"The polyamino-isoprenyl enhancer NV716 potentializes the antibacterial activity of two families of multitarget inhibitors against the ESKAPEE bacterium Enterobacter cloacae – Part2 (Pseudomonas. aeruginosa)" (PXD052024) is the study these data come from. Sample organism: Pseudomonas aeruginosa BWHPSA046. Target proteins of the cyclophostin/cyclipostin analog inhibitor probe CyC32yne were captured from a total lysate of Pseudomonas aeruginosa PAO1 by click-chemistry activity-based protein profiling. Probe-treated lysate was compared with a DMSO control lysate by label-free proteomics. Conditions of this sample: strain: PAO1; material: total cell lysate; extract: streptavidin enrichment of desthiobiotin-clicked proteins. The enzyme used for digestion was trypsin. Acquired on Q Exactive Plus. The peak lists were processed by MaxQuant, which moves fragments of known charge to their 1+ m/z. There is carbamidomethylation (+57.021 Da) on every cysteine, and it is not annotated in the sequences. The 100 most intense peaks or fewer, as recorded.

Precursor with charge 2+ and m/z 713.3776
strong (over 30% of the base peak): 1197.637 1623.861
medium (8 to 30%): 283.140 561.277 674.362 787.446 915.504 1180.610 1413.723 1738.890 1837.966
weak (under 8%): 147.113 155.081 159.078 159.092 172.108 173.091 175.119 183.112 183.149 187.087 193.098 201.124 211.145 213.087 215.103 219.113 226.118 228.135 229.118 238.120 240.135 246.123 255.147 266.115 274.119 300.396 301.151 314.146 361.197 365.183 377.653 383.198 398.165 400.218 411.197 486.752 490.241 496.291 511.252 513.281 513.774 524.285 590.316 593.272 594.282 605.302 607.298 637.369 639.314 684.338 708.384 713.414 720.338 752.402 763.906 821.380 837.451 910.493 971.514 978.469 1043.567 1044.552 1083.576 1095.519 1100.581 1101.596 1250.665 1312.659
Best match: IDPGQQIIAEWR (0.99)
PTMs: none
Formula: C64H100N18O19
Explained intensity: 59%
Bond coverage: 11 of 11
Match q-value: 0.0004
Source protein: Ubiquinol-cytochrome c reductase iron-sulfur subunit (petA, A0A069Q0N5)
Protein's organism: Pseudomonas aeruginosa
Measured neutral mass: 1424.741 Da
Order not shown by the fragments: none
Assigned peaks:
y10	1197.637
y5	674.362
y7	915.504
internal PGQ	283.140
y6	787.446
y4	561.277
y10-17	1180.610
y2	361.197
y9	1100.581
internal PGQQ	411.197
internal PGQQI	524.285
y1	175.119
y11	1312.659
a2	201.124
y3	490.241
y8-18^2	513.281
y8	1043.567
Imm-W	159.092
y10-18^2	590.316
b2	229.118
b6	639.314
internal PGQQII	637.369
b4-18	365.183
y8-17^2	513.774
internal DP	213.087
internal GQQ	314.146
internal DPGQ	398.165
internal PG	155.081
b5	511.252